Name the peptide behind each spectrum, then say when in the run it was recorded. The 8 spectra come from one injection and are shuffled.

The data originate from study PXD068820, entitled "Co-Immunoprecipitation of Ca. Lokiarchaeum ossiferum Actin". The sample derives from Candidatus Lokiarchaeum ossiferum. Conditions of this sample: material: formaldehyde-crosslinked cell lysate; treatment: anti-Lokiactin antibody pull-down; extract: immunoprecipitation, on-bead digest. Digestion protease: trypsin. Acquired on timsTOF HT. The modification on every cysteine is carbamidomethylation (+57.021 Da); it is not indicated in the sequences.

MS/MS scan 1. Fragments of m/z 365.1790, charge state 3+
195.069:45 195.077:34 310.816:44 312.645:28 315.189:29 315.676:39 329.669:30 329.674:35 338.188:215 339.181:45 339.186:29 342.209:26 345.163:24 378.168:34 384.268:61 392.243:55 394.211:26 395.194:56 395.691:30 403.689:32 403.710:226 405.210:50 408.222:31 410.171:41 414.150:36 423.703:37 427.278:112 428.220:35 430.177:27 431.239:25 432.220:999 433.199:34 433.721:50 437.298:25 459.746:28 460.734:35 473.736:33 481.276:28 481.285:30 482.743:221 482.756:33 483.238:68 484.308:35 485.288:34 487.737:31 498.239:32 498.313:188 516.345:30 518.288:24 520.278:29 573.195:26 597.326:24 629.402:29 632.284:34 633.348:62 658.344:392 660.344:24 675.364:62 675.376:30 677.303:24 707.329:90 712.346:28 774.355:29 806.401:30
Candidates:
* ETGMCALRR (98%)
Peak annotations: 329.67 -> y5-NH3^2, 338.19 -> y5^2, 395.19 -> y6-NH3^2, 403.71 -> y6^2, 423.70 -> y7-NH3^2, 427.28 -> y3-NH3, 432.22 -> y7^2, 473.74 -> y8-H2O^2, 482.74 -> y8^2, 498.31 -> y4-NH3, 658.34 -> y5-NH3, 675.38 -> y5, 806.40 -> y6
Retention time: 20.9 min

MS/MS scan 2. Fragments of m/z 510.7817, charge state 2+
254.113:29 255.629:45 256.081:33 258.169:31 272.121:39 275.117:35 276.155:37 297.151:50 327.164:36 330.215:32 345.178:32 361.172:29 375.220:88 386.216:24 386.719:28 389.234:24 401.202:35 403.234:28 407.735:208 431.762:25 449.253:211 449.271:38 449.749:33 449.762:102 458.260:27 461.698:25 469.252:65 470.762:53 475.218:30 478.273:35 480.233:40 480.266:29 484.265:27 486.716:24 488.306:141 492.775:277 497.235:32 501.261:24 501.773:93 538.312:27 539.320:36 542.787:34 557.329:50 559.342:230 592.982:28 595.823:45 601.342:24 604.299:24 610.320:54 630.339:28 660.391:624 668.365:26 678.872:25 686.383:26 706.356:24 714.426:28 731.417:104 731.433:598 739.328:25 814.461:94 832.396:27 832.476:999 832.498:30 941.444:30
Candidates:
* STTATAIVEK (99%)
Peak annotations: 272.12 -> b3-H2O, 276.16 -> y2, 345.18 -> internal TATA, 361.17 -> b4, 375.22 -> y3, 407.74 -> y8-H2O^2, 458.26 -> y9-H2O^2, 488.31 -> y4, 501.77 -> precursor-H2O^2, 559.34 -> y5, 660.39 -> y6, 731.43 -> y7, 814.46 -> y8-H2O, 832.48 -> y8
Retention time: 23.0 min

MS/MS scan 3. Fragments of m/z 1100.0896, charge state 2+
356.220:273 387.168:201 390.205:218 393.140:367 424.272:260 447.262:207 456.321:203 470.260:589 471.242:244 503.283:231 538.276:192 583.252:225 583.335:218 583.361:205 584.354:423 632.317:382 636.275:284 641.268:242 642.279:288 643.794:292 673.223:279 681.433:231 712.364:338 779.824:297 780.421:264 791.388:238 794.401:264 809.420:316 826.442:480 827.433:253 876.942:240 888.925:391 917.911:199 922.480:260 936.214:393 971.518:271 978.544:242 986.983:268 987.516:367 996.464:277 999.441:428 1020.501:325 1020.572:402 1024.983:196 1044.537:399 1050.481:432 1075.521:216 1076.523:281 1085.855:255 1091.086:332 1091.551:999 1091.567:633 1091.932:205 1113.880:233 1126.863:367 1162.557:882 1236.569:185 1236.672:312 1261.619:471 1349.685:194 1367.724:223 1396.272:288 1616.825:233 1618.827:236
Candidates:
* IIENINQIVSENSLEENIK (99%)
Peak annotations: 356.22 -> b3, 470.26 -> b4, 503.28 -> y4, 538.28 -> y9^2, 583.34 -> b5, 632.32 -> y5, 922.48 -> y16^2, 986.98 -> y17^2, 1020.57 -> b9-NH3, 1075.52 -> y9, 1076.52 -> y9 M+1, 1091.09 -> precursor-H2O^2, 1091.57 -> precursor-NH3^2, 1162.56 -> y10, 1261.62 -> y11, 1349.69 -> b12-H2O, 1367.72 -> b12, 1616.83 -> y14
Retention time: 52.5 min

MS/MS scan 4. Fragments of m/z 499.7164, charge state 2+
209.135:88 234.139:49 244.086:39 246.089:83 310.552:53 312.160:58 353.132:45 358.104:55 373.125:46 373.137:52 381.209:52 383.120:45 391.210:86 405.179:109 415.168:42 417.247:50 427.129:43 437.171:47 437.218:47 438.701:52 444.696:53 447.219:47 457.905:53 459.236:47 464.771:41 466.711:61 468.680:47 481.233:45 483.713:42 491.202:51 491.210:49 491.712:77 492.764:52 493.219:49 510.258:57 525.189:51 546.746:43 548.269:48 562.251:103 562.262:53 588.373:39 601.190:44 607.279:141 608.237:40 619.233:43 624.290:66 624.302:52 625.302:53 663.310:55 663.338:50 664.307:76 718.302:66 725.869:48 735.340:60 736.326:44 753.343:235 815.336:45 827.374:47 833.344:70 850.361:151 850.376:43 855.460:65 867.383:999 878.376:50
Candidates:
* MNENEFSK (99%)
Peak annotations: 246.09 -> b2, 358.10 -> b3-NH3, 373.14 -> internal ENE, 381.21 -> y3, 491.20 -> precursor-NH3^2, 510.26 -> y4, 601.19 -> b5-NH3, 607.28 -> y5-NH3, 624.30 -> y5, 735.34 -> y6-H2O, 736.33 -> y6-NH3, 753.34 -> y6, 850.36 -> y7-NH3, 867.38 -> y7
Retention time: 20.9 min

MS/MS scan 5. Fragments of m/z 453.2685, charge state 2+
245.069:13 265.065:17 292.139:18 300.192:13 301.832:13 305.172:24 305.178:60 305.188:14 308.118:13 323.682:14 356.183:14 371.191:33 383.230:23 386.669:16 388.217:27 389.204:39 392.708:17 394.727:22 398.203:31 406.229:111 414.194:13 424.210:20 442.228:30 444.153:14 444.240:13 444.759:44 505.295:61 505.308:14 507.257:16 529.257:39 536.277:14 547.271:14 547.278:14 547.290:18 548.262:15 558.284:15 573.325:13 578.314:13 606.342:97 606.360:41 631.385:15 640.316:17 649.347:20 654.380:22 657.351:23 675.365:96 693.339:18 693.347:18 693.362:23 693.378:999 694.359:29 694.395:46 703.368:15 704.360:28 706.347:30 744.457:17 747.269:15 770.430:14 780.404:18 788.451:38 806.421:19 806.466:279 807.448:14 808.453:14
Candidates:
* VLSTVTASK (99%)
Peak annotations: 300.19 -> b3, 305.18 -> y3, 383.23 -> b4-H2O, 388.22 -> y4-H2O, 389.20 -> y4-NH3, 394.73 -> y8-H2O^2, 406.23 -> y4, 444.76 -> precursor-NH3^2, 505.30 -> y5, 606.34 -> y6, 654.38 -> b7-H2O, 675.37 -> y7-H2O, 693.38 -> y7, 788.45 -> y8-H2O, 806.47 -> y8
Retention time: 20.7 min

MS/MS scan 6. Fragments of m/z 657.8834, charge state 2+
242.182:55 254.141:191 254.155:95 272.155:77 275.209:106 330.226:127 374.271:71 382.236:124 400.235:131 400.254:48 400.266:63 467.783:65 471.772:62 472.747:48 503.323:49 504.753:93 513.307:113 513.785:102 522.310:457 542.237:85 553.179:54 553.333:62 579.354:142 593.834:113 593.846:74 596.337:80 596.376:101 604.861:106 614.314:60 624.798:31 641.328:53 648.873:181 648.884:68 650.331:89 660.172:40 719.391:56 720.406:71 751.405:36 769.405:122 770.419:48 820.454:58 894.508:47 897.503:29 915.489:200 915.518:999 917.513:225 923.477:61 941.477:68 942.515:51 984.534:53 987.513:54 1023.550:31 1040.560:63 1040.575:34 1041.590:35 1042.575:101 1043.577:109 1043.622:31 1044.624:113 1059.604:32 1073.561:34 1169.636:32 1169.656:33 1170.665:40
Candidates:
* ASLKPVSEEVKK (99%)
Peak annotations: 275.21 -> y2, 374.27 -> y3, 400.25 -> b4, 503.32 -> y4, 513.31 -> y9-H2O^2, 522.31 -> y9^2, 579.35 -> b6-NH3, 596.38 -> b6, 648.88 -> precursor-H2O^2, 719.39 -> y6, 897.50 -> y8-H2O, 915.52 -> y8, 923.48 -> b9-H2O, 941.48 -> b9, 1023.55 -> b10-NH3, 1040.56 -> b10, 1043.62 -> y9
Retention time: 19.9 min

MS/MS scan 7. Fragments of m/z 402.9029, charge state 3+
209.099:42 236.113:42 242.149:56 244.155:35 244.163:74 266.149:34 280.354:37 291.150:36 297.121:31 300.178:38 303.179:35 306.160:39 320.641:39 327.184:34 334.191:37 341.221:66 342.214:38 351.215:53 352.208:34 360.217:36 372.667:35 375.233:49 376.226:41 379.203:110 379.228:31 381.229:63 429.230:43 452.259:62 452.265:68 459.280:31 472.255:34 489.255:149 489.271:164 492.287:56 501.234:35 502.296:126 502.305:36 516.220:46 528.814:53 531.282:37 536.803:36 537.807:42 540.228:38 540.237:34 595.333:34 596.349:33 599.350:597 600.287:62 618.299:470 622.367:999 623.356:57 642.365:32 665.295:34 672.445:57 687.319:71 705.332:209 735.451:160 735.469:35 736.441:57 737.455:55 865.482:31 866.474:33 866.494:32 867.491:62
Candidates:
* VLQMIGIAHPK (98%)
Peak annotations: 242.15 -> internal GIA, 244.16 -> y2, 303.18 -> y6-NH3^2, 341.22 -> b3, 381.23 -> y3, 452.26 -> y4, 472.26 -> b4, 489.27 -> y9-NH3^2, 622.37 -> y6, 642.37 -> b6, 735.45 -> y7, 866.49 -> y8
Retention time: 37.2 min

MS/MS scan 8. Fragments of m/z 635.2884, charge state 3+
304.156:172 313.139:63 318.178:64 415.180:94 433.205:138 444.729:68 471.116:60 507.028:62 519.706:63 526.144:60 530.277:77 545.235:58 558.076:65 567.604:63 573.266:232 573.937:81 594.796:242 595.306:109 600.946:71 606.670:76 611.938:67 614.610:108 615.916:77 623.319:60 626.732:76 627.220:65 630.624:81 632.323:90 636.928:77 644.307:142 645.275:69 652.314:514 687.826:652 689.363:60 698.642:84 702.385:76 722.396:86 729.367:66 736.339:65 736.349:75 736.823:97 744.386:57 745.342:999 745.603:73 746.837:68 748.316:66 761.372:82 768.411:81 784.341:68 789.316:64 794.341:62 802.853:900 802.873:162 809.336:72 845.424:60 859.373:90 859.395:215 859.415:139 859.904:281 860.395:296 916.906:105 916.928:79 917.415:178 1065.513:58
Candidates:
* ADLDDADEEVERLEER (99%)
Peak annotations: 304.16 -> y2, 415.18 -> b4, 433.21 -> y3, 530.28 -> y8^2, 573.27 -> y14^3, 594.80 -> y9^2, 652.31 -> y10^2, 687.83 -> y11^2, 702.39 -> y5, 736.34 -> b13^2, 736.82 -> y12-NH3^2, 745.34 -> y12^2, 794.34 -> y13-NH3^2, 802.85 -> y13^2, 859.40 -> y14^2, 859.90 -> y14^2 M+1, 916.91 -> y15^2, 917.42 -> y15^2 M+1
Retention time: 41.9 min